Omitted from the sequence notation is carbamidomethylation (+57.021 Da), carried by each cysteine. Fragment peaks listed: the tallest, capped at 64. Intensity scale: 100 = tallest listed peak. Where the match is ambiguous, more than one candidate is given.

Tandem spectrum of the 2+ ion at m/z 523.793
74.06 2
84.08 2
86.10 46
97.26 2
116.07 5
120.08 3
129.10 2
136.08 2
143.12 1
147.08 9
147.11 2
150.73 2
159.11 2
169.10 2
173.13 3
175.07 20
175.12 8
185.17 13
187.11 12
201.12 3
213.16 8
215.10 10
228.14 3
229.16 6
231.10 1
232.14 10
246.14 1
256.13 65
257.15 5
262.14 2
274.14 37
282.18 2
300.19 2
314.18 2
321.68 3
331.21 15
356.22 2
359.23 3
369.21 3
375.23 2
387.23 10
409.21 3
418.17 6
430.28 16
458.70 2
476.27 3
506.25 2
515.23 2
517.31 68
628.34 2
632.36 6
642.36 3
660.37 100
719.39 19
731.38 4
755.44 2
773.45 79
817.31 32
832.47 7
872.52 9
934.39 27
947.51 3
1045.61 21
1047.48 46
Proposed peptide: SSVLE(+14.02)SVVGR
Posterior probability: 0.90
Calculated monoisotopic mass: 1045.5768 Da
Intensity explained: 71%
Cleavages seen: 8 of 9
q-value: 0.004
Protein match: Phragmoplastin DRP1C (DRP1C, Q8LF21)
Protein's organism: Arabidopsis thaliana
Ions assigned: y1 at 175.12, y2 at 232.14, y3 at 331.21, y4 at 430.28, y5 at 517.31, y6 at 660.37, y7 at 773.45, y8 at 872.52, b2 at 175.07, b3 at 274.14, b4 at 387.23, y3-NH3 at 314.18, y6-H2O at 642.36, y6-H2O²⁺ at 321.68, y7-H2O at 755.44, b3-H2O at 256.13, b4-H2O at 369.21, a2 at 147.08, a3 at 246.14, a4 at 359.23, SV-CO internal at 159.11, SV-H2O internal at 169.10, VL-CO internal at 185.17, SV internal at 187.11, VL internal at 213.16, LE(+14.02)-CO internal at 229.16, E(+14.02)S internal at 231.10, LE(+14.02) internal at 257.15, SVL-H2O internal at 282.18, SVL internal at 300.19, VLE(+14.02) internal at 356.22, immonium L/I at 86.10

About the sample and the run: organism=Arabidopsis thaliana. The digest was prepared with trypsin. Data were collected on Q Exactive HF. Multiply charged fragments may be listed at their singly charged m/z, since the data were charge-deconvoluted.